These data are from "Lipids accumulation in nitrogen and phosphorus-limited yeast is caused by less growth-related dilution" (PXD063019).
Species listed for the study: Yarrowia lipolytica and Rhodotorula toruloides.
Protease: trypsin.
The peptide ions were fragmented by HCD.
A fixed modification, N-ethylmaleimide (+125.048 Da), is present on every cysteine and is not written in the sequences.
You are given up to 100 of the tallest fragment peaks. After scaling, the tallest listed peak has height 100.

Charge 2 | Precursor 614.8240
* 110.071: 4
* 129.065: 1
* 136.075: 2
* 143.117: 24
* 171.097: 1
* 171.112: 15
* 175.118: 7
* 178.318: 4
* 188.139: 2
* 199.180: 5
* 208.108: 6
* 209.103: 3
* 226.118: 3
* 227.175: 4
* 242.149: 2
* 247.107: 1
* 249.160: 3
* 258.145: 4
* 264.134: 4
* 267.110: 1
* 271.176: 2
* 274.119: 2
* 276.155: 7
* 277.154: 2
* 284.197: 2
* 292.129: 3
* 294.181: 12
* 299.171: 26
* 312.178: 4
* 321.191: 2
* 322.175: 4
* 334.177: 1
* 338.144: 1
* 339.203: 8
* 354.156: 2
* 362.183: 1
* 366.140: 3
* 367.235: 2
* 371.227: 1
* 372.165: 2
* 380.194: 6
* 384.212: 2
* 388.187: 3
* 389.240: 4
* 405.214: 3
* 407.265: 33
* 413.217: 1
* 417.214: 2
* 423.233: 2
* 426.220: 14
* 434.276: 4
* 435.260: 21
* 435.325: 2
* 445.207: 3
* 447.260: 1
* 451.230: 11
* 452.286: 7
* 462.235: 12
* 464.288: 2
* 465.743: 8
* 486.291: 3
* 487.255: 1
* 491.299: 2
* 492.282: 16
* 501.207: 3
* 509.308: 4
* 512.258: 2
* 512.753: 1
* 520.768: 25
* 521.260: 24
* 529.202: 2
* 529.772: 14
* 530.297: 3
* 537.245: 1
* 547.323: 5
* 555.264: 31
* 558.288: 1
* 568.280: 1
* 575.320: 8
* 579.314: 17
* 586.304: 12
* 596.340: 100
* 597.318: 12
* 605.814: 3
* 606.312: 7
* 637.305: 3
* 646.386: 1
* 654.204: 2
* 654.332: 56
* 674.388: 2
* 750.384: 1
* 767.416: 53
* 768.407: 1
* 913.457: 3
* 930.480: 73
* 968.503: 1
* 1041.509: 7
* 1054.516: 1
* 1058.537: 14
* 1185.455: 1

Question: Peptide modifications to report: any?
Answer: Nope.

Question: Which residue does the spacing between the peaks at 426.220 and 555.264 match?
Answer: Gap: 129.044 | Match: glutamate (E) | Residue mass: 129.043

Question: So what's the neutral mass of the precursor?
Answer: 1227.633 Da, obtained as 2 × (m/z − 1.00728).

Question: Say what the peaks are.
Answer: 175.118 y_1; 312.178 y_2; 426.220 y_3; 555.264 y_4; 654.332 y_5; 767.416 y_6; 384.212 y_6^2+; 930.480 y_7; 465.743 y_7^2+; 1058.537 y_8; 529.772 y_8^2+; 171.112 b_2; 299.171 b_3; 462.235 b_4; 575.320 b_5; 674.388 b_6; 637.305 y_5-NH3; 750.384 y_6-NH3; 913.457 y_7-NH3; 1041.509 y_8-NH3; 520.768 y_8-H2O^2+; 521.260 y_8-NH3^2+; 445.207 b_4-NH3; 558.288 b_5-NH3; 143.117 a_2; 271.176 a_3; 547.323 a_5; 605.814 parent-H2O^2+; 606.312 parent-NH3^2+; 242.149 int LQ; 249.160 int YL-CO; 264.134 int QY-CO; 277.154 int YL; 292.129 int QY; 405.214 int LQY; 110.071 imm. H; 136.075 imm. Y

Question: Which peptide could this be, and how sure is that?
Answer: GLQYLVENHR, 99%

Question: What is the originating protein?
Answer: RHTO0S08e03598g1_1 (RHTO0S_08e03598g, A0A061B146, Rhodotorula toruloides), residues 45 to 54; it is shared, with other genes numbering 1.

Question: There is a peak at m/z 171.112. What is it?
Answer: At m/z 171.112: b_2, corresponding to the first 2 residues (GL), charge 1+.

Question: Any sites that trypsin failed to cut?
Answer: No site was missed.